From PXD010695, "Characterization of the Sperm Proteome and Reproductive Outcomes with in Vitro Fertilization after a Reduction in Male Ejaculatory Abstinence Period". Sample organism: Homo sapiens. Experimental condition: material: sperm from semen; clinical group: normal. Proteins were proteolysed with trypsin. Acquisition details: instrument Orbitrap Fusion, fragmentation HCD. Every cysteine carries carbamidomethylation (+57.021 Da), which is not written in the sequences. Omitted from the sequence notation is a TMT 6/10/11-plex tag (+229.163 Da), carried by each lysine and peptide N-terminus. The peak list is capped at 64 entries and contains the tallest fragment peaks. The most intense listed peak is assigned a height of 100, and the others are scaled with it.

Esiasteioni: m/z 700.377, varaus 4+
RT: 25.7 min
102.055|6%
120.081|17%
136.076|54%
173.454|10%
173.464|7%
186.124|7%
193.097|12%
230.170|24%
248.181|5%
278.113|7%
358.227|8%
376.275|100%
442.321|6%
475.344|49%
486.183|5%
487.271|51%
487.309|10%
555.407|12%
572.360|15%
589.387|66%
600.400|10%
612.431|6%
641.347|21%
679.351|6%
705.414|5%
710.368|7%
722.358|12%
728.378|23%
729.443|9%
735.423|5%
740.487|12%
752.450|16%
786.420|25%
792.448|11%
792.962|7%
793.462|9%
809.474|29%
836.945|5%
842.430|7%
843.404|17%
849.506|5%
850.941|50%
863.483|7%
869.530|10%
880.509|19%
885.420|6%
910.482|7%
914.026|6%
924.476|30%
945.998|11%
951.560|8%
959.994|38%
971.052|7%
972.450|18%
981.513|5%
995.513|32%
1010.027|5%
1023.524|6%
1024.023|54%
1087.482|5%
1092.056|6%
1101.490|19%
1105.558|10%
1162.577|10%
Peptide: QEPGSN(+0.98)EEIKEFAAGYNVK, 98%
Modifications: deamidation on N6
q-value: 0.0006
Species: Homo sapiens
Fragment annotation: {"imm. E": 102.06, "imm. F": 120.08, "imm. Y": 136.08, "intact tag": 230.17, "int(YN)": 278.11, "b_1": 358.23, "y_1": 376.28, "y_2": 475.34, "int(PGSN(+0.98)E)": 486.18, "b_2": 487.27, "int(KE)": 487.31, "y_3-NH3": 572.36, "y_3": 589.39, "b_4": 641.35, "int(KEFA)": 705.41, "b_5-H2O": 710.37, "b_5": 728.38, "y_4-NH3": 735.42, "y_4": 752.45, "b_10 2+": 786.42, "y_5-NH3": 792.45, "y_10 2+": 792.96, "y_10 2+ isotope": 793.46, "y_5": 809.47, "b_11-NH3 2+": 842.43, "b_6": 843.40, "y_11 2+": 849.51, "b_11 2+": 850.94, "y_6-NH3": 863.48, "y_6": 880.51, "y_12 2+": 914.03, "b_12 2+": 924.48, "b_13 2+": 959.99, "b_7": 972.45, "b_14 2+": 995.51, "b_15 2+": 1024.02, "b_8": 1101.49, "b_16 2+": 1105.56, "b_17 2+": 1162.58}